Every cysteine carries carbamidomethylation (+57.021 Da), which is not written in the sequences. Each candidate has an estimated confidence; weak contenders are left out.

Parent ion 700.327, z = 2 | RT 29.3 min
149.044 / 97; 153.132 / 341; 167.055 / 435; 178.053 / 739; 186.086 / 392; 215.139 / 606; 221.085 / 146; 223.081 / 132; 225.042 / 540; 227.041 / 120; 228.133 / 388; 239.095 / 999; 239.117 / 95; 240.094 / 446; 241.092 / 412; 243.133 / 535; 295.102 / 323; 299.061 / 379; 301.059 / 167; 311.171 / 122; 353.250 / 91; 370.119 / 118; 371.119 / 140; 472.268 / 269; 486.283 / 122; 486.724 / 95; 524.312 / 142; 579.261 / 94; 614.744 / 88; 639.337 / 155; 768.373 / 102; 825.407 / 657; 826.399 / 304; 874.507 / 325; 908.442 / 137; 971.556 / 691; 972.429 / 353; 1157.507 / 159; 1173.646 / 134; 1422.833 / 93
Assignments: y1 153.132 | y3 353.250 | y5 524.312 | y6 639.337 | y7 768.373 | y8 825.407 | y9 972.429 | y9++ 486.724 | y11 1157.507 | y11++ 579.261 | b2 243.133 | y6-H2O++ 311.171 | y9-CH4SO 908.442 | a2 215.139
ID: LEGQM(+15.99)GEDGNSIK(+6.02)
Reliability: confident, 99%
PTMs: oxidation on M5 and a heavy SILAC label on K13
Chemical formula: C49[13C]6H92N16O24S
Calculated mass: 1398.6392 Da
Intensity explained: 31%
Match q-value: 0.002
Order not shown by the fragments: L1-E2, G3-Q4, G9-N10, S11-I12

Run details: The sample was sourced from Mus musculus. Sample conditions: medium: heavy lysine (13C6-lysine) diet. Proteolysis: trypsin. MS instrument: Q Exactive | fragmentation: HCD.